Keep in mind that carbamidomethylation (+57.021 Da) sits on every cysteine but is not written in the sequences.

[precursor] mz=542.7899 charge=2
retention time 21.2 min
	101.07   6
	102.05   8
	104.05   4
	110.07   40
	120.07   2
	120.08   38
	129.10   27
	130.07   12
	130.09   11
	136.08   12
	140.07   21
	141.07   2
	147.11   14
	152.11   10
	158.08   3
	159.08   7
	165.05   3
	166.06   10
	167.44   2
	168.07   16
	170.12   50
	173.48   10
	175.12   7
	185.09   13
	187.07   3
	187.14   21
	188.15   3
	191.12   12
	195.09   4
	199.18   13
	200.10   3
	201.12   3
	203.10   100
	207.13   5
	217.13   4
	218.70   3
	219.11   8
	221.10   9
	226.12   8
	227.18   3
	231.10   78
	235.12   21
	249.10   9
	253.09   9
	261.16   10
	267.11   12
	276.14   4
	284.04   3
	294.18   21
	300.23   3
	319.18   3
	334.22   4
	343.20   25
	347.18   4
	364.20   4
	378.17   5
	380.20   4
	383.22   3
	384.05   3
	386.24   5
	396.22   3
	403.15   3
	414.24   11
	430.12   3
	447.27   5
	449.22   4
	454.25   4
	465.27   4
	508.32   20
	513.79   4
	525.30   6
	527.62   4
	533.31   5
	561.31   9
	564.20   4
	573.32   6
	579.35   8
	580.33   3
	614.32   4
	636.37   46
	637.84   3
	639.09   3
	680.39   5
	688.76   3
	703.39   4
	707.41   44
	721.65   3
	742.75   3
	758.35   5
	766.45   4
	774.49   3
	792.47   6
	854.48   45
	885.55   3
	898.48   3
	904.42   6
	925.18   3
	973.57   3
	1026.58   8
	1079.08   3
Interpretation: TEFAGAK(hib)FK [strong]
Chemical formula: C51H77N11O15 | Error: +4.8 ppm | Taxon: Mus musculus
Peak identities: y1 (147.11); y2 (294.18); y3 (508.32); y4 (579.35); y5 (636.37); y6 (707.41); y7 (854.48); b2 (231.10); b3 (378.17); y1-H2O (129.10); y1-NH3 (130.09); a2 (203.10); int(FAG) (276.14); int(GAK(hib)) (343.20); int(FAGA) (347.18); int(AGAK(hib)) (414.24); immonium E (102.05); immonium F (120.08)

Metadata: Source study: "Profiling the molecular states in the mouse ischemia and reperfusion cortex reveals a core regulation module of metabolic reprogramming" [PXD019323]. Sample organism: Mus musculus. Digestion of the proteins employed trypsin. These are HCD spectra acquired on Q Exactive Plus.